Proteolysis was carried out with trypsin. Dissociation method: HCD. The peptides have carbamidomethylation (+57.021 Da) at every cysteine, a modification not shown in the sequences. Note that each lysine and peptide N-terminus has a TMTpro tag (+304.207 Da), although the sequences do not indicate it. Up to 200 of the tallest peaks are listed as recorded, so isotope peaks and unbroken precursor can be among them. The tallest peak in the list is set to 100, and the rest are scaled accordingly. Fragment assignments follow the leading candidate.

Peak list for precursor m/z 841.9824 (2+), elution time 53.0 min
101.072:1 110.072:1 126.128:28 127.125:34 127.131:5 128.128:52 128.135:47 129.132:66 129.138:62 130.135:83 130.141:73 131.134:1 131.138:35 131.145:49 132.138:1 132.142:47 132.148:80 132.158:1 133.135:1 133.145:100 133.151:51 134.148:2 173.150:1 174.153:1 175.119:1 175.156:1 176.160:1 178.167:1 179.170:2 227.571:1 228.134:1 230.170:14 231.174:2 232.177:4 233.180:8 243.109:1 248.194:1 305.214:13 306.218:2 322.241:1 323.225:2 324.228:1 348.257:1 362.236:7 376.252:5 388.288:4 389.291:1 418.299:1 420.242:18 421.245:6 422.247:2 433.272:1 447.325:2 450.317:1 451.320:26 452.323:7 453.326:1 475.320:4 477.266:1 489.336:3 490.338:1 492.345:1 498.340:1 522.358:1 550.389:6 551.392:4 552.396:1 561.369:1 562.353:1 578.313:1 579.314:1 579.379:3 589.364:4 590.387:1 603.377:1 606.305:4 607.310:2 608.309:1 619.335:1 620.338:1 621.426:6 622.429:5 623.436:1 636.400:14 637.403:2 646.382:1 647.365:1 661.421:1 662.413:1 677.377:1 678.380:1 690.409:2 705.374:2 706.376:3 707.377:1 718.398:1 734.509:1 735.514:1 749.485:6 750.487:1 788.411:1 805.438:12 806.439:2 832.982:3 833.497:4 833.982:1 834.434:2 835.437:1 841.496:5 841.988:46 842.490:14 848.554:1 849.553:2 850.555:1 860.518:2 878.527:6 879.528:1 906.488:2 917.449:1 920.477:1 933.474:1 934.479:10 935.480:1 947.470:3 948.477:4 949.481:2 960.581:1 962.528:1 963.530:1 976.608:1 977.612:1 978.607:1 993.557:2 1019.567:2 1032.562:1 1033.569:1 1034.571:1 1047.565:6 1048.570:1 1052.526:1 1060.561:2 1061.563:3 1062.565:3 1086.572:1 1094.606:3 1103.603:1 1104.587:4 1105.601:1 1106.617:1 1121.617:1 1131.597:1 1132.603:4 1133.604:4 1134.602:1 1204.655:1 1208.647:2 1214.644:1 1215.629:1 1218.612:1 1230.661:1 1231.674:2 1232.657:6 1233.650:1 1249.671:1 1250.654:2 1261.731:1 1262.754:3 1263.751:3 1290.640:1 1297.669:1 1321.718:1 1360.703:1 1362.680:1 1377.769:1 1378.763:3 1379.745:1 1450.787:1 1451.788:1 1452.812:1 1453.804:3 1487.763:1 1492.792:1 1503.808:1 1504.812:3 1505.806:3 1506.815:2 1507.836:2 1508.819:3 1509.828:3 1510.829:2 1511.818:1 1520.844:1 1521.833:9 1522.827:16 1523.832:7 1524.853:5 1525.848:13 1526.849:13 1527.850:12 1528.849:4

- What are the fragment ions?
  451.32 y1 +K | 579.38 y2 +Q | 636.40 y3 +G | 749.49 y4 +L | 878.53 y5 +E | 993.56 y6 +D | 1094.61 y7 +T | 1208.65 y8 +N | 1321.72 y9 +L | 362.24 b1 +G | 475.32 b2 +L | 589.36 b3 +N | 690.41 b4 +T | 805.44 b5 +D | 934.48 b6 +E | 1047.57 b7 +L | 1104.59 b8 +G | 562.35 y2-17 | 860.52 y5-18 | 788.41 b5-17 | 917.45 b6-17 | 1086.57 b8-18 | 1214.64 b9-18 | 1215.63 b9-17 | 447.33 a2 | 561.37 a3 | 662.41 a4 | 906.49 a6 | 1019.57 a7 | 832.98 prec-18(2+) | 841.99 prec(2+) | 101.07 Q immonium | 305.21 cleaved tag | 126.13 reporter | 127.13 reporter | 127.13 reporter | 128.13 reporter | 128.14 reporter | 129.13 reporter | 129.14 reporter | 130.14 reporter | 130.14 reporter | 131.13 reporter | 131.14 reporter | 131.15 reporter | 132.14 reporter | 132.14 reporter | 132.15 reporter | 133.15 reporter | 133.15 reporter | 134.15 reporter | 306.22 cleaved tag iso1 | 452.32 y1 iso1 | 453.33 y1 iso2 | 637.40 y3 iso1 | 750.49 y4 iso1 | 806.44 b5 iso1 | 842.49 prec(2+) iso1 | 879.53 y5 iso1 | 935.48 b6 iso1 | 1048.57 b7 iso1

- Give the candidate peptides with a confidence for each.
  GLNTDELGQK - 0.99